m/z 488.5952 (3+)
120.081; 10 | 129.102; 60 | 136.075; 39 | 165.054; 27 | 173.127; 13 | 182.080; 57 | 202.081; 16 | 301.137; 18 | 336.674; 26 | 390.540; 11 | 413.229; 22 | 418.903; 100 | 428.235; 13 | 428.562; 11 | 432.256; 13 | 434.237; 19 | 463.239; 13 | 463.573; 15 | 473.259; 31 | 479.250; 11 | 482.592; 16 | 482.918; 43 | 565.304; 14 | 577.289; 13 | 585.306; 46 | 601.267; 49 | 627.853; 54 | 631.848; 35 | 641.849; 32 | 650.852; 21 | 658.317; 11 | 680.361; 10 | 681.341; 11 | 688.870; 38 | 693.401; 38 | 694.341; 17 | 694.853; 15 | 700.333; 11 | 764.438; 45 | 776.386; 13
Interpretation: SNNREVAKRNIY
Chance of being right: 99%
Monoisotopic mass: 1462.7641 Da; Explained intensity: 49%; Cleavages seen: 8 of 11; Organism: Homo sapiens; Measured neutral mass: 1462.764 Da
Matched peaks: Imm-Y at 136.075, y1 at 182.080, b2 at 202.081, b5++ at 301.137, y7++ at 432.256, precursor-H2O+++ at 482.592, precursor-NH3+++ at 482.918, y4 at 565.304, b10++ at 585.306, b5 at 601.267, y10++ at 631.848, b11++ at 641.849, y11-NH3++ at 680.361, y11++ at 688.870, y5 at 693.401, b6 at 700.333, y6 at 764.438

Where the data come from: The sample analysed here came from Homo sapiens. Fragmentation was done with HCD.